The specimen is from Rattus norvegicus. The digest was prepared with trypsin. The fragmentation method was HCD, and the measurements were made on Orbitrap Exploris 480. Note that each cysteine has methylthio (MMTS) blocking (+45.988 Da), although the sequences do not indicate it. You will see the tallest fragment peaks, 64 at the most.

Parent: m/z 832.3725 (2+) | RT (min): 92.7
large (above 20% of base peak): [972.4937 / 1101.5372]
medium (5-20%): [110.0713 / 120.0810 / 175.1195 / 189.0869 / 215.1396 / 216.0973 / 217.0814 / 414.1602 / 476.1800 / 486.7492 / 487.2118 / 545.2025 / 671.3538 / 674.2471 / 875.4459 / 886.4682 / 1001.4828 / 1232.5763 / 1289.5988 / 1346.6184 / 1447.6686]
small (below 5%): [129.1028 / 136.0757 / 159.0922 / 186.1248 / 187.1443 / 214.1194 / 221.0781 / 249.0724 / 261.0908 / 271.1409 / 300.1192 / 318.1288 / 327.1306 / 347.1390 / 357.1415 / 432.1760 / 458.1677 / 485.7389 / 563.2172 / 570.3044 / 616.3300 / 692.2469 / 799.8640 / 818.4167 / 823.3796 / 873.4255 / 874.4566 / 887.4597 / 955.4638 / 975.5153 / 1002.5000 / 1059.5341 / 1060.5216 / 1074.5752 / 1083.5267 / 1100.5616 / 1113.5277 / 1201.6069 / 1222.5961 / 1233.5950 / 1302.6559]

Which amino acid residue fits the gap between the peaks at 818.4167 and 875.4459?
With a residue mass of 57.0215, glycine (G) matches the gap of 57.0292.

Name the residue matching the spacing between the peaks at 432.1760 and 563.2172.
They sit 131.0412 apart, and that matches methionine (M) (residue mass 131.0405).

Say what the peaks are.
- y8, 972.4937
- y9, 1101.5372
- b2, 217.0814
- y12, 1346.6184
- y11, 1289.5988
- imm F, 120.0810
- a2, 189.0869
- y5, 671.3538
- y1, 175.1195
- y10, 1232.5763
- y13, 1447.6686
- int. TGG, 216.0973
- b6-H2O, 545.2025
- y7, 875.4459
- b5-H2O, 414.1602
- y8++, 486.7492
- b7-H2O, 674.2471
- y4, 570.3044
- y8-NH3, 955.4638
- y9-H2O, 1083.5267
- int. TGGM, 347.1390
- b3, 318.1288
- b7, 692.2469
- b5, 432.1760
- b6, 563.2172
- precursor-H2O++, 823.3796
- b3-H2O, 300.1192
- y6, 818.4167
- int. ME, 261.0908
- b4-H2O, 357.1415

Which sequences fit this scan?
SETGGMEPGFTFTFR (confidence 99%)

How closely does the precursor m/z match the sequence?
theoretical_mz=832.3747; error=-2.6 ppm.